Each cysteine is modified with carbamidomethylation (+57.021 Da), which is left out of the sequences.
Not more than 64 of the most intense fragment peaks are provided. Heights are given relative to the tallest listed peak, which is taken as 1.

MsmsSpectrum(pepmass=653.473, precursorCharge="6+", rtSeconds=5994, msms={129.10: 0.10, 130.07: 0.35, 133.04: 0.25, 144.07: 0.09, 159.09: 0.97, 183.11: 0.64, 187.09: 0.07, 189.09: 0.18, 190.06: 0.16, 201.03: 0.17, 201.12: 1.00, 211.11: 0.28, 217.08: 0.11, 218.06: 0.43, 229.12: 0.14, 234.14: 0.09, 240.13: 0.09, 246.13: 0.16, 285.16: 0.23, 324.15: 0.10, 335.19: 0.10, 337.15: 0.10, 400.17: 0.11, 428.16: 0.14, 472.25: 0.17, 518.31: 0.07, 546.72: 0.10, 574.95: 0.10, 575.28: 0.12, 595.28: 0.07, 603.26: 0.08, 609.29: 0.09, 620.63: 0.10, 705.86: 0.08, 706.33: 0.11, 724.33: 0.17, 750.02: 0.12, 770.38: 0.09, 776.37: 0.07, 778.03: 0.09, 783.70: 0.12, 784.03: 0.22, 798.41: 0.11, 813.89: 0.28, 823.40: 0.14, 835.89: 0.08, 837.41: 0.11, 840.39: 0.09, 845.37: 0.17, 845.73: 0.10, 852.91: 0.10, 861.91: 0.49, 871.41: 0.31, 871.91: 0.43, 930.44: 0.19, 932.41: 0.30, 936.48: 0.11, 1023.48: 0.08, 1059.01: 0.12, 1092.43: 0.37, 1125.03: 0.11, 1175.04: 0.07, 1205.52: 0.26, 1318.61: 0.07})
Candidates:
#1 EVGCIEGAHESIVWTMAWHPLGHILCSGSNDHTSK - fairly confident
Modifications: only the fixed ones
Bonds covered: 16 of 34
Source protein: Pre-mRNA 3' end processing protein WDR33-like isoform X1 (LOC113492866, A0A7E5VDM2)
Protein positions: 390-424
Taxon: Trichoplusia ni
Residues the ladder does not order: E1-V2, G3-V13, P20-H23, G28-D31, S34-K35
Fragment annotation: y1-H2O at 129.10; imm(C(cam)) at 133.04; y3-H2O²⁺ at 159.09; internal TS at 189.09; internal GC-CO at 190.06; a2 at 201.12; b2-H2O at 211.11; internal ES at 217.08; internal GC at 218.06; b2 at 229.12; y2 at 234.14; internal WH at 324.15; y3 at 335.19; b4-H2O at 428.16; y4 at 472.25; internal PLGHI at 518.31; y10²⁺ at 546.72; y16³⁺ at 574.95; y16³⁺ M+1 at 575.28; y11²⁺ at 603.26; y17³⁺ at 620.63; y19³⁺ at 706.33; y20³⁺ at 750.02; y21³⁺ at 783.70; y21³⁺ M+1 at 784.03; y8 at 845.37; y22³⁺ at 845.73; y16-H2O²⁺ at 852.91; y16²⁺ at 861.91; y17²⁺ at 930.44; y9 at 932.41; y18²⁺ at 1023.48; y19²⁺ at 1059.01; y10 at 1092.43; y21²⁺ at 1175.04; y11 at 1205.52; y12 at 1318.61

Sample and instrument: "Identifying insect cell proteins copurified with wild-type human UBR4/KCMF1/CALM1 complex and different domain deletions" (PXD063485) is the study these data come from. Derived from Trichoplusia ni. Experimental condition: strain: High Five cells; material: purified recombinant human UBR4/KCMF1/CALM1 complex with copurified insect proteins; extract: HisTrap affinity and size-exclusion purification. The digest was prepared with trypsin. Fragment spectra were generated by HCD and measured on Orbitrap Exploris 480.